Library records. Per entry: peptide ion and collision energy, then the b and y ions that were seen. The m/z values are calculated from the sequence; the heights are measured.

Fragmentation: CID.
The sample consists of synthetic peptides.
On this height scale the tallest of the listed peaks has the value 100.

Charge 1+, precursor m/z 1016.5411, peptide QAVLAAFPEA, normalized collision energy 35
316.15	4	y3
463.22	10	y4
483.29	3	b5
534.26	1	y5
554.33	12	b6
605.29	3	y6
701.40	100	b7
718.38	7	y7
798.45	4	b8
817.45	2	y8
927.49	9	b9

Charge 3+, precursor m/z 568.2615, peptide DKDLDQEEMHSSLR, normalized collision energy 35
244.13	5	b2
300.17	5	y5++
359.16	6	b3
365.69	8	y6++
375.24	3	y3
430.21	3	y7++
462.27	16	y4
472.24	5	b4
487.21	1	b8++
494.73	2	y8++
552.73	3	b9++
558.76	33	y9++
587.27	11	b5
599.33	11	y5
616.27	24	y10++
621.26	4	b10++
664.77	3	b11++
672.81	28	y11++
730.37	100	y6
844.37	2	b7
859.41	3	y7
973.41	4	b8
988.45	2	y8
1104.45	2	b9

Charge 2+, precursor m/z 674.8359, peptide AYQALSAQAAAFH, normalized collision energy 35
235.11	3	b2
303.15	11	y2
363.17	12	b3
374.18	47	y3
434.20	21	b4
445.22	29	y4
516.26	26	y5
547.29	45	b5
557.79	27	y11++
634.32	26	b6
639.32	3	y12++
644.32	26	y6
705.36	11	b7
715.35	44	y7
802.38	100	y8
833.42	15	b8
904.45	30	b9
915.47	31	y9
975.49	67	b10
986.51	29	y10
1046.53	15	b11
1114.56	3	y11
1193.59	7	b12

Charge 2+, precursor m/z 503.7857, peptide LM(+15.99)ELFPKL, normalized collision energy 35
260.20	19	y2
261.13	40	b2
357.25	97	y3
390.17	37	b3
438.24	70	b7++
447.24	42	y7++
617.40	25	y5
650.32	49	b5
746.44	100	y6
747.37	73	b6
875.47	14	b7
893.48	11	y7

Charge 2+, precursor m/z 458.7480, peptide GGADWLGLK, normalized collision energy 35
147.11	17	y1
186.09	23	b3
260.20	15	y2
301.11	33	b4
317.22	85	y3
366.21	1	y6++
401.73	100	y7++
430.30	68	y4
487.19	25	b5
600.28	53	b6
616.38	66	y5
657.30	12	b7
731.41	95	y6
770.38	46	b8
802.45	30	y7

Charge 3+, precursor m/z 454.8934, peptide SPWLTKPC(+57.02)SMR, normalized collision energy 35
175.12	1	y1
185.09	7	b2
325.64	8	y5++
357.20	1	b6++
371.17	9	b3
389.69	4	y6++
440.21	39	y7++
484.26	5	b4
496.75	48	y8++
553.22	2	y4
585.30	2	b5
589.79	100	y9++
638.32	1	y10++
650.27	9	y5
778.37	2	y6

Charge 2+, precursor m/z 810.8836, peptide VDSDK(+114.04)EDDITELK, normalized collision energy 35
260.20	13	y2
302.13	1	b3
389.24	7	y3
417.16	5	b4
490.29	33	y4
603.37	67	y5
659.30	16	b5
660.32	18	y10++
681.29	6	b11++
703.84	100	y11++
718.40	30	y6
737.83	2	b12++
761.35	32	y12++
788.34	15	b6
833.43	35	y7
903.37	13	b7
962.47	55	y8
1018.40	13	b8
1131.48	20	b9
1204.61	20	y9
1232.53	8	b10
1319.63	5	y10
1361.57	17	b11
1406.66	4	y11
1474.65	14	b12